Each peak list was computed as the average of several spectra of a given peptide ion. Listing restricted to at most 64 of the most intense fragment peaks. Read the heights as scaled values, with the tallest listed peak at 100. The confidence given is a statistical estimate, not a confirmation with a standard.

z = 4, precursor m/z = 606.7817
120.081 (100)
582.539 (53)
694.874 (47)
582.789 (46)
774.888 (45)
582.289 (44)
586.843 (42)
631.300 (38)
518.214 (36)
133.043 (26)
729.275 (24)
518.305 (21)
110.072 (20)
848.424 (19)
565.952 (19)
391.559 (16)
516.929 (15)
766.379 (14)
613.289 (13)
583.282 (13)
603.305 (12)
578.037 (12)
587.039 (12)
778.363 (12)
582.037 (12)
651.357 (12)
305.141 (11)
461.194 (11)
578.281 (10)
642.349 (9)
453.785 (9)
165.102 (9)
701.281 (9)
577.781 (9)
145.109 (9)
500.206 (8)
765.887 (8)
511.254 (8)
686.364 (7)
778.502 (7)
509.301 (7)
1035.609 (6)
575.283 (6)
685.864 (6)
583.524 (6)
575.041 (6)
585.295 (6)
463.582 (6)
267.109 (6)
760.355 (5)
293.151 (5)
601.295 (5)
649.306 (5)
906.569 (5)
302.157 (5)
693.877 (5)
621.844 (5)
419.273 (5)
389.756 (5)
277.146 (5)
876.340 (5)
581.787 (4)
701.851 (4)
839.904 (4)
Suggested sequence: (itraq4)-C(cam)S(ph)SGLFC(cam)SEHEQSK(itraq4)K(itraq4)Q, 50% / (itraq4)-C(cam)SS(ph)GLFC(cam)SEHEQSK(itraq4)K(itraq4)Q, 50%
These differ only in where the modification sits.
Annotation (best match):
immonium F	120.081
p-H3PO4++++ 13C	582.539
y9++	694.874
p-H3PO4++++ 13C2	582.789
y10++	774.888
p-H3PO4++++	582.289
y7++	586.843
b5-H3PO4	631.300
b4-H3PO4	518.214
immonium C(cam)	133.043
b5	729.275
y6++	518.305
immonium H	110.072
y11++	848.424
y11+++	565.952
y7+++	391.559
y10+++	516.929
y10-NH3++	766.379
b6-H3PO4	778.363
y8++	651.357
b1	305.141
b3-H3PO4	461.194
y8-H2O++	642.349
y5++	453.785
a5	701.281
tag ion	145.109
y10-H2O++	765.887
y9-NH3++	686.364
y4	778.502
y6-H2O++	509.301
y6	1035.609
y9-H2O++	685.864
y9+++	463.582
internal EH	267.109
y5	906.569
y2	419.273
y4++	389.756
a1	277.146
b6	876.340
y11-NH3++	839.904

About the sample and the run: Derived from Mus musculus. Spectra were acquired by HCD fragmentation.